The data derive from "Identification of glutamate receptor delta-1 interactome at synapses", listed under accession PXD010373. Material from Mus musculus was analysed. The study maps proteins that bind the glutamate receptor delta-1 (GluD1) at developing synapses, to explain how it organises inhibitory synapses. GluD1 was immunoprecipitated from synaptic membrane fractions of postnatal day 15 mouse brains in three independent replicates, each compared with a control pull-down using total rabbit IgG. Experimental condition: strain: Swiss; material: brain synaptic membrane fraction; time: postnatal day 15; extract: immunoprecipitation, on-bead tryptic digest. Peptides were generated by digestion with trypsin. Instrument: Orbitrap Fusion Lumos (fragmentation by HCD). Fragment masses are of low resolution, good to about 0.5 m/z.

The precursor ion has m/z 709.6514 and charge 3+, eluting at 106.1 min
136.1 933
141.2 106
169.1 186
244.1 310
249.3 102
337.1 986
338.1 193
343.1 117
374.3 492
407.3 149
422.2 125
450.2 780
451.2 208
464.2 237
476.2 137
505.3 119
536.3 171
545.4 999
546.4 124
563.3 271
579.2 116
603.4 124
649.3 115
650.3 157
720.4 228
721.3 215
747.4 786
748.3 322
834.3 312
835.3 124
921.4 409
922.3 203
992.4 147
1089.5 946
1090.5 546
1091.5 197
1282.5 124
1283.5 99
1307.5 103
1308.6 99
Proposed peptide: [Acetyl]-MYLLDSSGEPASSPADAMSR [99%]
Mods: acetylation on the N-terminus
Calculated mass: 2125.9296 Da
Mass error: +1.3 ppm
Explained intensity: 81%
Backbone bonds with an ion: 11 of 19
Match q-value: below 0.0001
From protein: Arf-GAP with GTPase, ANK repeat and PH domain-containing protein 1 (Agap1, E9Q3K3)
Taxon: Mus musculus
Annotation:
* 545.4 = y11²⁺
* 337.1 = b2
* 1089.5 = y11
* 136.1 = imm. Y
* 747.4 = y7
* 450.2 = b3
* 1090.5 = y11 M+1
* 374.3 = y7²⁺
* 921.4 = y9
* 748.3 = y7 M+1
* 834.3 = y8
* 244.1 = y2-H2O
* 563.3 = b4
* 464.2 = y4
* 451.2 = b3 M+1
* 922.3 = y9 M+1
* 169.1 = b2²⁺
* 536.3 = y11-H2O²⁺
* 650.3 = y6
* 992.4 = y10
* 422.2 = a3
* 835.3 = y8 M+1
* 579.2 = y5